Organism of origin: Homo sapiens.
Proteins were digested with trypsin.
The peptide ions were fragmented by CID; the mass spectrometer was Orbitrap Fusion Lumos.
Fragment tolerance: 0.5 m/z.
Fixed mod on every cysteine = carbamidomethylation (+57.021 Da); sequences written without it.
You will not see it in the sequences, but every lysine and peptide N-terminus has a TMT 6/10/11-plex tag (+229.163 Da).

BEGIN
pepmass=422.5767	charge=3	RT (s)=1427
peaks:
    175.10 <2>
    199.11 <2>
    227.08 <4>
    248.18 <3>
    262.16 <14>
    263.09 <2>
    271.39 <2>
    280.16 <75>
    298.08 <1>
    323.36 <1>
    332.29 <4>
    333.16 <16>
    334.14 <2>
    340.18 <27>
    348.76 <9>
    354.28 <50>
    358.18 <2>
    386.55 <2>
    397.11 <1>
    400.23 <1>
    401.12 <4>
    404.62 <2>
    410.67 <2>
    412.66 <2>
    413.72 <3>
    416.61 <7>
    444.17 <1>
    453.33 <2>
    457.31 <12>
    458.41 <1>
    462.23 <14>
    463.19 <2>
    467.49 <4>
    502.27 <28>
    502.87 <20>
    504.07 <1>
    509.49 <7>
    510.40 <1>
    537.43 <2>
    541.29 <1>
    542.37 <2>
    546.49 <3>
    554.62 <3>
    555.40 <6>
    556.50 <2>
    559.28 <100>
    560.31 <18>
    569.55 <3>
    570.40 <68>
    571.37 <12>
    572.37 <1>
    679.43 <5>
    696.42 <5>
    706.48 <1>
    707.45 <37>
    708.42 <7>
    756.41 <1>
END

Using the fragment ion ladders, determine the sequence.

The neutral mass calculated from the precursor m/z 422.5767 and charge 3+ is 1264.708 Da.

y series, reading in from the C-terminus, initial value water plus a proton (19.018):
y1 175.10: +156.08 = R
y2 262.16: +87.06 = S
y3 333.16: +71.00 = A
y4 462.23: +129.07 = E
y5 559.28: +97.05 = P
y6 696.42: +137.14 = H
Step from the last y ion to MH+: 569.30 = a stretch of undetermined residues

b fragments, read from the N-terminus, starting with one proton (1.007):
b1 358.18: +357.17 = Q with the terminal +229.16
b2 457.31: +99.13 = V
b3 570.40: +113.09 = L/I
b4 707.45: +137.05 = H

The matching peptide is QVLHPEASR; 1264.709 Da is its calculated mass. Note that the steps do not separate L from I.

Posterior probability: 99%
Peak annotations: {"175.10": "y1", "262.16": "y2", "333.16": "y3", "462.23": "y4", "559.28": "y5", "280.16": "y5^2", "696.42": "y6", "348.76": "y6^2", "358.18": "b1", "457.31": "b2", "570.40": "b3", "707.45": "b4", "354.28": "b4^2", "467.49": "b6^2", "502.87": "b7^2", "546.49": "b8^2", "458.41": "b2+i", "463.19": "y4+i", "560.31": "y5+i", "571.37": "b3+i", "708.42": "b4+i"}